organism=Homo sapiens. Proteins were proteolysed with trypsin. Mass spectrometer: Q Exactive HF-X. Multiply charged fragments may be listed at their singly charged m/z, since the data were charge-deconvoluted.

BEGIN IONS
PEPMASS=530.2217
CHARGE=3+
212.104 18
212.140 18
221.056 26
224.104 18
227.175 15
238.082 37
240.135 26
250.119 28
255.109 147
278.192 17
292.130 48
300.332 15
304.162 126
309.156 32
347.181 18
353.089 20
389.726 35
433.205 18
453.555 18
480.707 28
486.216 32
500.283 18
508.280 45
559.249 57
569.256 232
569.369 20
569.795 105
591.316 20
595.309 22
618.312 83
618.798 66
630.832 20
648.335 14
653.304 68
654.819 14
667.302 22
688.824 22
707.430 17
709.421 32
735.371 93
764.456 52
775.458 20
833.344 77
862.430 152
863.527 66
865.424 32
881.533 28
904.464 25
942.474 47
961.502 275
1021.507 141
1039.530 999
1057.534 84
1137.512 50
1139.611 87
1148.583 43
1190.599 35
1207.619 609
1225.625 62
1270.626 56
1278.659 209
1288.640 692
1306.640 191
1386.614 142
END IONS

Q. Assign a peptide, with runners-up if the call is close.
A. NAS(+79.97)VPNLRGS(+79.97)EER
Certainty: confident

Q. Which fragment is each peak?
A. 255.109 (b3-H3PO4), 304.162 (y2), 353.089 (b3), 433.205 (y3), 559.249 (y5-H3PO4), 569.256 (y9(2+)), 569.795 (y10-H3PO4(2+)), 618.798 (y10(2+)), 653.304 (y11-H3PO4(2+)), 688.824 (y12-H3PO4(2+)), 942.474 (y8-H3PO4), 1039.530 (y9-H3PO4), 1137.512 (y9)

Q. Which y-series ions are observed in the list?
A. y2, y3, y9 and y10.